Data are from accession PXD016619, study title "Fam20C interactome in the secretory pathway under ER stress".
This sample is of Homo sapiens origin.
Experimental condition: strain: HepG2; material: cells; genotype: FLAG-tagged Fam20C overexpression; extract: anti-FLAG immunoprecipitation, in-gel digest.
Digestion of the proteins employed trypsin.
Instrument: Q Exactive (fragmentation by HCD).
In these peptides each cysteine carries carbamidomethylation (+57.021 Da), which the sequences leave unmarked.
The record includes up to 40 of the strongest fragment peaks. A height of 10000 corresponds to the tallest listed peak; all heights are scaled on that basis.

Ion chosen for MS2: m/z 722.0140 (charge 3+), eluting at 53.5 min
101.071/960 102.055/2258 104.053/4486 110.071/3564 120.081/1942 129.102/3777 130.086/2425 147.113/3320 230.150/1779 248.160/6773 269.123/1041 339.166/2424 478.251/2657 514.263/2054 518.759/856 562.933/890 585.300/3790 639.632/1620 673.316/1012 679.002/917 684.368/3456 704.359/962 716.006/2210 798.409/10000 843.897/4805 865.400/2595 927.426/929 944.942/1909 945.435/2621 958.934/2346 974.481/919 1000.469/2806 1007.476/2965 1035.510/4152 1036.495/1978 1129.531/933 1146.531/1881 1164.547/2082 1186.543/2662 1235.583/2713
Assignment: ERVEAVNMAEGIIHDTETK with a sodium ion in place of a proton (+21.982 Da) (unlocalised), probability 0.90
Taxon: Homo sapiens
Precursor neutral mass: 2163.020 Da
Peak identities: a1 (102.055), imm(M) (104.053), imm(H) (110.071), y1-H2O (129.102), y1-NH3 (130.086), y1 (147.113), y2-H2O (230.150), y2 (248.160), b2-NH3 (269.123), y4 (478.251), b4 (514.263), b5 (585.300), y18(3+) (679.002), b6 (684.368), precursor-H2O(3+) (716.006), b7 (798.409), b15(2+) (843.897), y7 (865.400), b17(2+) (958.934), y9 (1035.510), b10 (1129.531), y10-H2O (1146.531), y10 (1164.547), b11 (1186.543), y11 (1235.583)